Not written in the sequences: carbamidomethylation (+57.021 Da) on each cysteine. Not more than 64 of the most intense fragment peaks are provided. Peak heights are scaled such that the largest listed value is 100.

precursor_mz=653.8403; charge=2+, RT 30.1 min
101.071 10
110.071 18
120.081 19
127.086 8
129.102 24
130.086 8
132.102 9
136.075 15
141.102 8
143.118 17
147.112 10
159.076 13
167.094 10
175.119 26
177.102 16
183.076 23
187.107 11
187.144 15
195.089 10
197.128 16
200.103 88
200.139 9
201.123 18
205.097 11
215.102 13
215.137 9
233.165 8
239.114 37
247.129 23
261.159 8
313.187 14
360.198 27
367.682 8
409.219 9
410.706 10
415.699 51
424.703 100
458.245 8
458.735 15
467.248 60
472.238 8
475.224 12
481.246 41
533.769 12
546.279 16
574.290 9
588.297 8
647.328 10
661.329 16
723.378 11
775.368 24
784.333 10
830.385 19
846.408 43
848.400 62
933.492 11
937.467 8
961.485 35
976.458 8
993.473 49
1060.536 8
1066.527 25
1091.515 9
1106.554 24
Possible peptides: {"THGIHTSNIVDL": 0.99}
Calculated mass: 1305.6677 Da | Precursor mass error: -1.3 ppm | Share of listed intensity explained: 36% | Bond coverage: 9 of 11 | Source protein: Uterocalin (Q28388) | Species: Equus caballus | Stretches of unproven order: T1-H2, G3-I4
Labelled peaks:
ion	m/z
immonium H	110.071
y1	132.102
b2	239.114
y2	247.129
b7++	367.682
b4	409.219
b8-H2O++	415.699
b8++	424.703
b9-H2O++	472.238
b9++	481.246
b5	546.279
b11++	588.297
b6	647.328
b8-H2O	830.385
b8	848.400
a9	933.492
b9	961.485

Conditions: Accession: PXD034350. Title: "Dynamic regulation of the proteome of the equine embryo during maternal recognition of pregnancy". The sample under study is from Equus caballus. Embryo samples concentrated on 10K Amicon filters, short SDS-PAGE, in-gel reduction, alkylation, LysC and trypsin digestion; nano-LC on a 50 cm C18 EasySpray column coupled to a Q Exactive HF-X, data-dependent acquisition, MaxQuant analysis. Recorded for this sample: material: embryo (conceptus). The digestion used trypsin. Fragmentation type: HCD.